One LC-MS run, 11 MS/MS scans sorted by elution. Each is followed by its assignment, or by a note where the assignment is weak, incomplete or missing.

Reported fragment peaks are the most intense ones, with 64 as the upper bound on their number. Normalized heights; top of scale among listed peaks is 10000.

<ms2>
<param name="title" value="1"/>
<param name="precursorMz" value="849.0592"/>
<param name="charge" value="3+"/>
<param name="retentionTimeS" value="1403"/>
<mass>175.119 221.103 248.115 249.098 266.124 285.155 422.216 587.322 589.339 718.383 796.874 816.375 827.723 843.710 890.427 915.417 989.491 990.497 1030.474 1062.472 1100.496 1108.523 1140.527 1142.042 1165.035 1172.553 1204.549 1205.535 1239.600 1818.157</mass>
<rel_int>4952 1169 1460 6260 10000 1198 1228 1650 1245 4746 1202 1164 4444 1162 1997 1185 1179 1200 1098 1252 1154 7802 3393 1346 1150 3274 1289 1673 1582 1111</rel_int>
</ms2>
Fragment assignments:
175.119,y1 +R
589.339,y5
718.383,y6 +E
890.427,y8 +GD
989.491,y9 +V
1239.600,y11 +SY
1062.472,y19(2+)
1140.527,y21(2+) +GV
1204.549,y22(2+) +Q
266.124,b2 +HQ
422.216,b4 +GV
816.375,y7-17
1030.474,y19-64(2+)
1108.523,y21-64(2+)
1172.553,y22-64(2+)
248.115,b2-18
249.098,b2-17
827.723,parent-64(3+)
285.155,internal-QGV
990.497,y9 13C
Likeliest peptide: HQGVMVGM(ox)GQKDSYVGDEAQSKR plus a sodium ion in place of a proton (+21.982 Da), site not determined
Certainty: 0.25
Other possibilities: HQGVM(ox)VGMGQKDSYVGDEAQSKR and a sodium ion in place of a proton (+21.982 Da), position not fixed by the fragments (confidence 0.15)
The doubt is over which residue is modified.

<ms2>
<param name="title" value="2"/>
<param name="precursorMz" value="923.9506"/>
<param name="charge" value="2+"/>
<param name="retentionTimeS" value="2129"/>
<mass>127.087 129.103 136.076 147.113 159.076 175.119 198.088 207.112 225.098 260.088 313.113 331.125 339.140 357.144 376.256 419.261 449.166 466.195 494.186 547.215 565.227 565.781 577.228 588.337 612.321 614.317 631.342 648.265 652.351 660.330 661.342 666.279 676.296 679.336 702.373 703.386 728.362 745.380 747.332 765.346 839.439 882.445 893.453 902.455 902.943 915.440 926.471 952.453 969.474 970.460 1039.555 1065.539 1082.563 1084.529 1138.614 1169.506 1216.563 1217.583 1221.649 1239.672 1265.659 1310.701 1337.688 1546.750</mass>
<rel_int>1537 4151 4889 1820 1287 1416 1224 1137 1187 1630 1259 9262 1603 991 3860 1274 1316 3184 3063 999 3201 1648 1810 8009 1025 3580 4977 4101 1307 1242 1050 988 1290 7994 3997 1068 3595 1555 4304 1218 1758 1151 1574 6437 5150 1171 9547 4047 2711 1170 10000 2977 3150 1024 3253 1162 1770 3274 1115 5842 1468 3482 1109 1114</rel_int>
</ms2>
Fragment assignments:
147.113,y1 +K
419.261,y3 +TK(carb)
631.342,y5 +PD
745.380,y6 +N
882.445,y7 +H
969.474,y8 +S
1082.563,y9 +I
159.076,b2 +AS
331.125,b4 +GD
494.186,b5 +Y
565.227,b6 +A
666.279,b7 +T
765.346,b8 +V
1216.563,b12
129.103,y1-18
614.317,y5-17
728.362,y6-17
952.453,y8-17
1065.539,y9-17
1265.659,y11-17
198.088,b3-18
313.113,b4-18
547.215,b6-18
648.265,b7-18
747.332,b8-18
466.195,a5
915.440,parent-17(2+)
260.088,internal-SGD
339.140,internal-SHN
136.076,Imm-Y
Likeliest peptide: ASGDYATVISHNPDTK(carb)K
Certainty: 0.85
Molecular formula: C78H123N23O29
Residues the ladder does not order: A1-S2, G3-D4, P13-D14, T15-K16

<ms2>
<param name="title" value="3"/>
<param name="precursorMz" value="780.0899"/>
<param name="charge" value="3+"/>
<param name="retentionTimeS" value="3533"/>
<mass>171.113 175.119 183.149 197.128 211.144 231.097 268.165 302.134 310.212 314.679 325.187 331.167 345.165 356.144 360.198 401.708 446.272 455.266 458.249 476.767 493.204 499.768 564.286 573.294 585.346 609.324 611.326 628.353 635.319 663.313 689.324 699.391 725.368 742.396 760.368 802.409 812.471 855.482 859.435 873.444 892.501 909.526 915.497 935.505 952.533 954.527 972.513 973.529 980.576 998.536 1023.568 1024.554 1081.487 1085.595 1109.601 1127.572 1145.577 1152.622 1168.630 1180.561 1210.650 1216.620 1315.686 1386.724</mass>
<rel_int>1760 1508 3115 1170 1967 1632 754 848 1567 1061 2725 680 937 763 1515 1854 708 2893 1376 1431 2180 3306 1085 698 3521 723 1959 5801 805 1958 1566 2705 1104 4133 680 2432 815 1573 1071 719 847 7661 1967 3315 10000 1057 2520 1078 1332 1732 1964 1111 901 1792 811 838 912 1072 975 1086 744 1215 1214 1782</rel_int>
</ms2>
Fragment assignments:
175.119,y1 +R
360.198,y3 +AN
628.353,y5 +PK(carb)
314.679,y5(2+)
742.396,y6 +N
855.482,y7 +L
952.533,y8 +P
476.767,y8(2+)
1023.568,y9 +A
1152.622,y10 +E
171.113,b2 +VA
268.165,b3 +P
663.313,b6 +EEH
760.368,b7 +P
859.435,b8 +V
972.513,b9 +L
1085.595,b10 +L
1315.686,b12 +TE
1386.724,b13 +A
611.326,y5-17
725.368,y6-17
935.505,y8-17
1168.630,b11-18
635.319,a6
183.149,internal-PL-28
197.128,internal-PV
211.144,internal-PL
231.097,internal-TE
302.134,internal-TEA
310.212,internal-PVL
325.187,internal-PLN
356.144,internal-PEE
493.204,internal-PEEH
689.324,internal-PEEHPV
Likeliest peptide: VAPEEHPVLLTEAPLNPK(carb)ANR
Certainty: 0.90
Molecular formula: C103H168N30O32
Residues the ladder does not order: V1-A2, E4-H6, P17-K18, A19-N20

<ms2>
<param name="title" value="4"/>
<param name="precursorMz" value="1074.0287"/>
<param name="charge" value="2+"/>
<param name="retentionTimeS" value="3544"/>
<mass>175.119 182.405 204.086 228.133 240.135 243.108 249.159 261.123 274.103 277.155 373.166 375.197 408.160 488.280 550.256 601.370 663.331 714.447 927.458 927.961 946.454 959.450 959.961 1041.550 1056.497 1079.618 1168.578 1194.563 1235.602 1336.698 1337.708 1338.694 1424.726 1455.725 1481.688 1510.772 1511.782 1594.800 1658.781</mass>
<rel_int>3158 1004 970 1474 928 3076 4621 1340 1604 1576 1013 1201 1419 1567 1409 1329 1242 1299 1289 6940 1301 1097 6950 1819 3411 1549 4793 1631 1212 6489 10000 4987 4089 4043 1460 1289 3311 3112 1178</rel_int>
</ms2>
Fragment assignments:
175.119,y1 +R
375.197,y3 +AE
488.280,y4 +L
601.370,y5 +I
714.447,y6 +I
1079.618,y9 +HVE
1336.698,y11 +PC(cam)
1510.772,y13 +SS
959.450,y16(2+) +PYM(ox)
228.133,b2 +IN
927.458,y16-64(2+)
408.160,internal-PYM(ox)
927.961,y16-64(2+) 13C
1337.708,y11 13C
1511.782,y13 13C
Likeliest peptide: INPYM(ox)SSPC(cam)HVEIILAER selected as M+2
Certainty: 0.98
Molecular formula: C93H149N25O29S2
Residues the ladder does not order: I1-N2, P3-M5, P8-C9, H10-E12, A16-E17

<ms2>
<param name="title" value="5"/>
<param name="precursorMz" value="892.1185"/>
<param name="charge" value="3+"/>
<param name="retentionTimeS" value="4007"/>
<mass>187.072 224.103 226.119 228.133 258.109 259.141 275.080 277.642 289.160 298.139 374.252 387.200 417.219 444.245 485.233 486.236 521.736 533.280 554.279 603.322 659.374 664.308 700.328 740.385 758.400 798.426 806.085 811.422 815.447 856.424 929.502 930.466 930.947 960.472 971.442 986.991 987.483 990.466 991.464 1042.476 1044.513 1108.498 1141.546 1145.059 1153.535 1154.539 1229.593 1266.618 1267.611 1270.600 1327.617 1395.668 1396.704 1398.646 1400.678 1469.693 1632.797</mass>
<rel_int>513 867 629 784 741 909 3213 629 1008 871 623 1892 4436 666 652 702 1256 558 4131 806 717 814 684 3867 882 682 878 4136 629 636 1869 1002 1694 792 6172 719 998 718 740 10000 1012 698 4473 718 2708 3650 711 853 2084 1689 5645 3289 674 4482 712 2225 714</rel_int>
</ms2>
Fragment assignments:
289.160,y2 +NR
417.219,y4 +GA
554.279,y5 +H
277.642,y5(2+)
740.385,y7 +SV
811.422,y8 +A
971.442,y9 +C(cam)
486.236,y9(2+)
1042.476,y10 +A
521.736,y10(2+)
1141.546,y11 +V
1270.600,y12 +E
1327.617,y13 +G
664.308,y13(2+)
1398.646,y14 +A
1469.693,y15 +A
986.991,y20(2+)
259.141,b2 +SK(carb)
815.447,b7
929.502,b9 +GG
603.322,b11(2+) +LY
485.233,b4-17
798.426,b7-17
758.400,b15-18(2+)
187.072,internal-GE
228.133,internal-IGG
258.109,internal-AGE
444.245,internal-KDTV
Likeliest peptide: SK(carb)KDTVIGGLYAAGEVAC(cam)ASVHGANR
Certainty: 0.70
Other possibilities: SKK(carb)DTVIGGLYAAGEVAC(cam)ASVHGANR (confidence 0.15)
The doubt is over which residue is modified.

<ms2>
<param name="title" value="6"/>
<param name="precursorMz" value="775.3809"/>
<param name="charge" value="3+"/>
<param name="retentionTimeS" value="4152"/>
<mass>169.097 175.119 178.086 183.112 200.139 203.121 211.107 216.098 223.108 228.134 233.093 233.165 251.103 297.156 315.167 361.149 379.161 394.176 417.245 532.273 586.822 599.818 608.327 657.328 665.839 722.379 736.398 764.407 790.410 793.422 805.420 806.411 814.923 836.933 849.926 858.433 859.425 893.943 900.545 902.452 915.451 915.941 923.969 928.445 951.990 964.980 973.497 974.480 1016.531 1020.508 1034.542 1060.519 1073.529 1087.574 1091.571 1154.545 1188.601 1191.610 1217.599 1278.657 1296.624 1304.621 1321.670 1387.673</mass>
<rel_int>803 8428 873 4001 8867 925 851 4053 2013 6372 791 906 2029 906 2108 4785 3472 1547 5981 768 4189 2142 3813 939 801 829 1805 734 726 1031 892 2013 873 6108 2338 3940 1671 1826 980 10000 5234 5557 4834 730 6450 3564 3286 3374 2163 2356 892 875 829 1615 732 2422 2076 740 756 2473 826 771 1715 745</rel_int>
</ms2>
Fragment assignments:
175.119,y1 +R
417.245,y3 +LE
532.273,y4 +D
608.327,y9(2+)
665.839,y10(2+) +D
722.379,y11(2+) +L
814.923,y13(2+) +NA
858.433,y14(2+) +S
973.497,y16(2+) +VM
251.103,b2 +YS
379.161,b3 +Q
599.818,y9-17(2+)
657.328,y10-17(2+)
806.411,y13-17(2+)
849.926,y14-17(2+)
915.451,y15-17(2+)
964.980,y16-17(2+)
233.093,b2-18
361.149,b3-18
223.108,a2
297.156,internal-SQV-18
315.167,internal-SQV
Likeliest peptide: YSQVMSNALDNK(carb)LREDLER
Certainty: 0.85
Molecular formula: C96H158N30O35S
Residues the ladder does not order: Y1-S2, V4-M5, N7-A8, N11-E15, L17-E18

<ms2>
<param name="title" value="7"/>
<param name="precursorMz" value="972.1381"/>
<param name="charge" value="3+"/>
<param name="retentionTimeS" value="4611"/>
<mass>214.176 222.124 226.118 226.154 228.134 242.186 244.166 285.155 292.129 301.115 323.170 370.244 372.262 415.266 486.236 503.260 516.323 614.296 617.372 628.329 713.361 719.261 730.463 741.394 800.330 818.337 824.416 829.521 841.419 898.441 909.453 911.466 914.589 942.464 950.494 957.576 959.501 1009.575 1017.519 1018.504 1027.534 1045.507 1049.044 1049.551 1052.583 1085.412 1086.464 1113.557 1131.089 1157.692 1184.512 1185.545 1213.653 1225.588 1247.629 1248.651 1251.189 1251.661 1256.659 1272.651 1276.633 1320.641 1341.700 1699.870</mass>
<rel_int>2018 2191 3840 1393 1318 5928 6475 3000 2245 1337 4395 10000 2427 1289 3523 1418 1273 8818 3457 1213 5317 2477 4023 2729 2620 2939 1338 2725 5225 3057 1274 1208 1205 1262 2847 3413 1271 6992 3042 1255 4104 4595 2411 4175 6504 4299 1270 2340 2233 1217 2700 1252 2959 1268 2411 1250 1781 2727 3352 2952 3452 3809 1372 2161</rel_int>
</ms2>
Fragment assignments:
244.166,y2 +PK
415.266,y3 +K(carb)
741.394,y5 +YY
1052.583,y8 +PTI
1256.659,y10 +GF
1049.044,y17(2+)
1248.651,y21(2+)
719.261,b7
818.337,b8 +V
226.154,y2-18
800.330,b8-18
1049.551,y17(2+) 13C
Likeliest peptide: MDATANDVPPQYQVQGFPTIYYK(carb)PK
Certainty: 0.30

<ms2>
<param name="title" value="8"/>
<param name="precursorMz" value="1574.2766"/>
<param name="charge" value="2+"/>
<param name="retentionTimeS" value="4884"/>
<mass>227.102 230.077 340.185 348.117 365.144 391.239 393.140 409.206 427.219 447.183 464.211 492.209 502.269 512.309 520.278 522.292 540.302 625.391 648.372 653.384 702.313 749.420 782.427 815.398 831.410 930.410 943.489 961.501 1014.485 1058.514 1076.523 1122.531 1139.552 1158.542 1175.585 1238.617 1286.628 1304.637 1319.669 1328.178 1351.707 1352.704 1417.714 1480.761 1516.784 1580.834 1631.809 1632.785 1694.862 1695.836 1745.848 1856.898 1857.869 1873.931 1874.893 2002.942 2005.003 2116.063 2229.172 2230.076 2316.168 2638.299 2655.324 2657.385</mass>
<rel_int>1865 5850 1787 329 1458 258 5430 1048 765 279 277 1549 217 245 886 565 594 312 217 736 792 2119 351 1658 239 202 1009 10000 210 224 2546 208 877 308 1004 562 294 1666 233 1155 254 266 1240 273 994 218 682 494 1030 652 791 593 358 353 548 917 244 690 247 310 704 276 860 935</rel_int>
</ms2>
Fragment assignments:
391.239,y3 +MLK
520.278,y4 +E
648.372,y5 +K
749.420,y6 +T
961.501,y8 +PD
1076.523,y9 +D
1175.585,y10 +V
1304.637,y11 +E
1417.714,y12 +I
1516.784,y13 +V
1631.809,y14 +D
1745.848,y15 +N
1873.931,y16 +Q
2002.942,y17 +E
2116.063,y18 +L
1058.514,y18(2+)
2229.172,y19 +L
2316.168,y20 +S
2655.324,y23 +PEI
1328.178,y23(2+)
230.077,b2 +DN
393.140,b3 +Y
492.209,b4 +V
502.269,y4-18
943.489,y8-18
1286.628,y11-18
1856.898,y16-17
2638.299,y23-17
1319.669,y23-17(2+)
1014.485,b9-17
365.144,a3
464.211,a4
227.102,internal-PE
340.185,internal-PEI
427.219,internal-PEIS
540.302,internal-PEISL
653.384,internal-PEISLL
702.313,internal-PDTKEM
Likeliest peptide: DNYVPEISLLEQNDVIEVDPDTKEMLK selected as M+1
Certainty: 0.99
Molecular formula: C137H220N32O50S
Residues the ladder does not order: D1-N2, P5-I7, P20-D21, M25-K27

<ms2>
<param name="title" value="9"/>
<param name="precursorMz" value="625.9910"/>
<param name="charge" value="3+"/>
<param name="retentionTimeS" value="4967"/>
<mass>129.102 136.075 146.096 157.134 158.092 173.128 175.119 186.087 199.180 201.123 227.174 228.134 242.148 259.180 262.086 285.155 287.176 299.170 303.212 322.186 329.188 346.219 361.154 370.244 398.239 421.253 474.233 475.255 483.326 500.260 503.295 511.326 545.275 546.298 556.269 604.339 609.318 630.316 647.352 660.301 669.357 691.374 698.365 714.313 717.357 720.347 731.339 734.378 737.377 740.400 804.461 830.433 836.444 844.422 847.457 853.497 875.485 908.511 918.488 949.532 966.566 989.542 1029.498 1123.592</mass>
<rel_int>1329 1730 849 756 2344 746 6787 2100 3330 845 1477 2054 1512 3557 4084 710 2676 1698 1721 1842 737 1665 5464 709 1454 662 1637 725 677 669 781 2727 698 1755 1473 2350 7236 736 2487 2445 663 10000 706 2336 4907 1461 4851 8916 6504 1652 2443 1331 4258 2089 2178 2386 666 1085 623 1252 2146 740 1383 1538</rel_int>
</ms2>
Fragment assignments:
175.119,y1 +R
346.219,y2 +K(carb)
546.298,y4 +AE
647.352,y5 +T
734.378,y6 +S
847.457,y7 +I
262.086,b2 +M(ox)N
361.154,b3 +V
474.233,b4 +L
545.275,b5 +A
660.301,b6 +D
731.339,b7 +A
844.422,b8 +L
1029.498,b10 +NA
158.092,y1-17
630.316,y5-17
717.357,y6-17
830.433,y7-17
714.313,b7-17
173.128,internal-IS-28
186.087,internal-NA
201.123,internal-IS
228.134,internal-LN
299.170,internal-ALN
398.239,internal-NVLA
Likeliest peptide: M(ox)NVLADALNAISTAEK(carb)R
Certainty: 0.90
Molecular formula: C77H134N24O28S
Residues the ladder does not order: M1-N2, N9-A10, A14-E15

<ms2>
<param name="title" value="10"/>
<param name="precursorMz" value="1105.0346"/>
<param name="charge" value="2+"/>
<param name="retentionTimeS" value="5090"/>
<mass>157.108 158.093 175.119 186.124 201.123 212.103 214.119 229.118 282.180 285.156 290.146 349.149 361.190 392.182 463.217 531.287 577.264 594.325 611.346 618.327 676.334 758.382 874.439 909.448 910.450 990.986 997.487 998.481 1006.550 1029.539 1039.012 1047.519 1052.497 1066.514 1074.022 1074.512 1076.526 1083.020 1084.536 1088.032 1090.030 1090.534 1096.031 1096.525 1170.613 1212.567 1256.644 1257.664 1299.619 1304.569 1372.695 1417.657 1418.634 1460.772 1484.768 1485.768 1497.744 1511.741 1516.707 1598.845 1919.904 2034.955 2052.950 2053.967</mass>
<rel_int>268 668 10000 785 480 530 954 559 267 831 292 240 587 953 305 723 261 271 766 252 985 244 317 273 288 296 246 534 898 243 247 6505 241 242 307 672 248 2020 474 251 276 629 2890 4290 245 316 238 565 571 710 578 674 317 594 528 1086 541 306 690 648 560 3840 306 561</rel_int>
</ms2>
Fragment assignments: -
Likeliest peptide: unknown

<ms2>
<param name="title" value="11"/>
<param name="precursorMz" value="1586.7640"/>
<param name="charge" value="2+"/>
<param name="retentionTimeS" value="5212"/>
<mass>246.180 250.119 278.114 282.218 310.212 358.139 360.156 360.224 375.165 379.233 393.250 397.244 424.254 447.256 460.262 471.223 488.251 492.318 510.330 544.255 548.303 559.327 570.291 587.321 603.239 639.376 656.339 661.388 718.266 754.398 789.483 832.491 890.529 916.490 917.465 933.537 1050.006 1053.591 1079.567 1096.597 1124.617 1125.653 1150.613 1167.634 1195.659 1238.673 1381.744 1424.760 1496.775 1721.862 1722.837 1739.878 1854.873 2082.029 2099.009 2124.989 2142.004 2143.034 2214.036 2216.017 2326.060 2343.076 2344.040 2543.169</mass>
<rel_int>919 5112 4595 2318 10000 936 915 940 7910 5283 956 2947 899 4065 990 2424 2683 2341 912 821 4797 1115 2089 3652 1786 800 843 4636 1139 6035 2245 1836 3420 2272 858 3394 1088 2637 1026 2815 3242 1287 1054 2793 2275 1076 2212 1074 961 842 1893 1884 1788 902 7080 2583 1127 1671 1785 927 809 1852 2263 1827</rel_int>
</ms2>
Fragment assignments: -
Likeliest peptide: no peptide assigned

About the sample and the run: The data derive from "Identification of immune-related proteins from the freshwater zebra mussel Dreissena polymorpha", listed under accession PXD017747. The sample was taken from Dreissena polymorpha. Proteins were digested with trypsin. MS used: Q Exactive HF.